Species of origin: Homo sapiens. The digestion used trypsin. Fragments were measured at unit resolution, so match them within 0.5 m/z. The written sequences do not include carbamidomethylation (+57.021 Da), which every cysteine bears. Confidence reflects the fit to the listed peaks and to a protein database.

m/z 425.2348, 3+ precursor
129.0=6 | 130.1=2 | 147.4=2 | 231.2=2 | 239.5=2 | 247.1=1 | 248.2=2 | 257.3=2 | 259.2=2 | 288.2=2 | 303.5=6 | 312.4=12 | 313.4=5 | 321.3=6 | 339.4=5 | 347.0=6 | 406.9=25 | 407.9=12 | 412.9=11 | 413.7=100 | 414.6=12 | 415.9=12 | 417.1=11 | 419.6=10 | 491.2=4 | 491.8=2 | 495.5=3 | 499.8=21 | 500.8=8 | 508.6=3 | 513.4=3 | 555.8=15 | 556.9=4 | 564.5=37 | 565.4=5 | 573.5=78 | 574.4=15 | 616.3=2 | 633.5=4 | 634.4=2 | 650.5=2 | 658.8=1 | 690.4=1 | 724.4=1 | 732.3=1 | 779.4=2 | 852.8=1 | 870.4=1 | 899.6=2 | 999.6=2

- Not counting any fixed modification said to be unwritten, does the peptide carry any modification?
  No, there is none to report.

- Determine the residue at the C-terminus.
  Lysine (K)

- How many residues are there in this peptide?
  Residue count: 10.

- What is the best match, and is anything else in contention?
  KFVEEQHTKK
ID confidence: very high, 99%

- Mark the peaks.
  147.4 y1, 259.2 b2-NH3, 312.4 y5-H2O²⁺, 321.3 y5²⁺, 419.6 precursor-H2O³⁺, 499.8 y8²⁺, 513.4 y4, 555.8 b9-NH3²⁺ or b9-H2O²⁺, 564.5 b9²⁺, 573.5 y9²⁺, 616.3 b5-NH3, 633.5 b5, 634.4 b5 isotope, 899.6 y7